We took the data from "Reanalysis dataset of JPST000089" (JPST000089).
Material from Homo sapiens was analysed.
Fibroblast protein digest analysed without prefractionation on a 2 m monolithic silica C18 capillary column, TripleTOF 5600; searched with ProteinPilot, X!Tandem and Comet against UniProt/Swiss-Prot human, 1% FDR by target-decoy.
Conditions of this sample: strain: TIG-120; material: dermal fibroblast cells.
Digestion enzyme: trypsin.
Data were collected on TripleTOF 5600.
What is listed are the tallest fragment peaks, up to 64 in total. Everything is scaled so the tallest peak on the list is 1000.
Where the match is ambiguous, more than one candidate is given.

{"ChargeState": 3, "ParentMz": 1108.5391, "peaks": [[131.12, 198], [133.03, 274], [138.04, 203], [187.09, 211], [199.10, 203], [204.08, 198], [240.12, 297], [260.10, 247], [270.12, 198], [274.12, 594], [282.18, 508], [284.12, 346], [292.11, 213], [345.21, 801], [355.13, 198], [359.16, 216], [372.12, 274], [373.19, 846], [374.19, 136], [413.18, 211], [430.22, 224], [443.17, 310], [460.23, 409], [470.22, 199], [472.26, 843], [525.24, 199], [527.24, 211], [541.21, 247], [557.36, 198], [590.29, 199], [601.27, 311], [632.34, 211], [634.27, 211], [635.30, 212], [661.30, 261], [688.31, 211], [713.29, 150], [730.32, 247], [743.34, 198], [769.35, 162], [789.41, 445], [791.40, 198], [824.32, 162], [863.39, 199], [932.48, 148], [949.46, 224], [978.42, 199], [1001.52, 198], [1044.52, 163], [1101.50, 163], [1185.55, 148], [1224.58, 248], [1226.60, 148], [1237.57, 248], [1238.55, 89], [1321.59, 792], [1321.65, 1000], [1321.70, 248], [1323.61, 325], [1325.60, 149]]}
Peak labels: y3 (345.21); b3 (373.19); internal-PEW (413.18); b4 (472.26); internal-PFQC[Carbamidomethyl]T (634.27); y11²⁺ (661.30); internal-PYGPEW (730.32); y7 (789.41); y10 (1224.58); y11 (1321.59)
Best candidate: LC[Carbamidomethyl]VVLGPYGPEWQENPYPFQC[Carbamidomethyl]TIDDPTK (60%)
Neutral mass: 3322.595 Da